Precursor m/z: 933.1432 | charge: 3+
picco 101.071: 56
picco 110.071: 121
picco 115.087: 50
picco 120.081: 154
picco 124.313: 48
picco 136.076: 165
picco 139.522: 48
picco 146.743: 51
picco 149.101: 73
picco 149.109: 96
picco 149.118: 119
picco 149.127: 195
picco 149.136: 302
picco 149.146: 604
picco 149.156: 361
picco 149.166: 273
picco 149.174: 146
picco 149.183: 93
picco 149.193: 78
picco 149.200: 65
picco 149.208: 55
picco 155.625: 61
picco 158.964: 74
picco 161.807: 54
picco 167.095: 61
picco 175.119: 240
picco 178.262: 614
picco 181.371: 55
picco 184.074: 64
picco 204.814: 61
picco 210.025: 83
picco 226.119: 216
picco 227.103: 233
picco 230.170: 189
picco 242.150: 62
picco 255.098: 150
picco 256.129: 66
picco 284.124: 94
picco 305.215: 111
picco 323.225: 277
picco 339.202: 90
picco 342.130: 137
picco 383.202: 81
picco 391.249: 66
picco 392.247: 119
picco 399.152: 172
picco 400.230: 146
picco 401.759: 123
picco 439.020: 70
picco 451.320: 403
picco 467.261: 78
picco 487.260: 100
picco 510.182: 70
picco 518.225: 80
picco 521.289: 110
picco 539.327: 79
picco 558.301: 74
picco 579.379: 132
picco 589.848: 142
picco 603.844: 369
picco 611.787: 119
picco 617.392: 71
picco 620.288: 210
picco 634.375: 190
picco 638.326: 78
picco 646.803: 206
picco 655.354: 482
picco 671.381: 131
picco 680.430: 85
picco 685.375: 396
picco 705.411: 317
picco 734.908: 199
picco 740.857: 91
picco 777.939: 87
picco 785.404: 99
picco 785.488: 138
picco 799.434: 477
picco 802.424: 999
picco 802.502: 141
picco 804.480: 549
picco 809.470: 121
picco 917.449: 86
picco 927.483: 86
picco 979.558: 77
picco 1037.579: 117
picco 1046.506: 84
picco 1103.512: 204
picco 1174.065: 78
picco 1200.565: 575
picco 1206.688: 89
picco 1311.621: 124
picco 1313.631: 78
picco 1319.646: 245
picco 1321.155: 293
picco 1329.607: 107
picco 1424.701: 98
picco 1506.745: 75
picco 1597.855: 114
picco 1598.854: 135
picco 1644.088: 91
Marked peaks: 101.071 is Imm-Q; 120.081 is Imm-F; 136.076 is Imm-Y; 175.119 is y1; 256.129 is internal-PAS; 284.124 is internal-EPG; 305.215 is intact tag; 383.202 is y3-NH3; 399.152 is internal-PGED; 400.230 is y3; 401.759 is b4++; 487.260 is y4; 539.327 is b6++; 558.301 is y5; 603.844 is b7++; 638.326 is y6-NH3; 655.354 is y6; 685.375 is b8++; 734.908 is b9++; 785.488 is b4-NH3; 799.434 is b10++; 802.424 is y7; 802.502 is b4; 917.449 is y8; 1103.512 is y10; 1200.565 is y11; 1206.688 is b7; 1329.607 is y12; 1597.855 is b10; 1598.854 is b10 13C
Proposed peptides:
#1 (+304.21)-LIRDFQEYVEPGEDFPASPQR | 99%
Modified residues: a TMTpro tag on the N-terminus | Formula: C120[13C]7H190N30[15N]2O39 | Explained intensity: 38% | Bonds covered: 14 of 20 | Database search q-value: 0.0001 | Precursor neutral mass: 2796.408 Da

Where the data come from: Organism of origin: Mus musculus. The sample: material: heart. The digesting enzyme was trypsin. Setup: Orbitrap Fusion Lumos, HCD.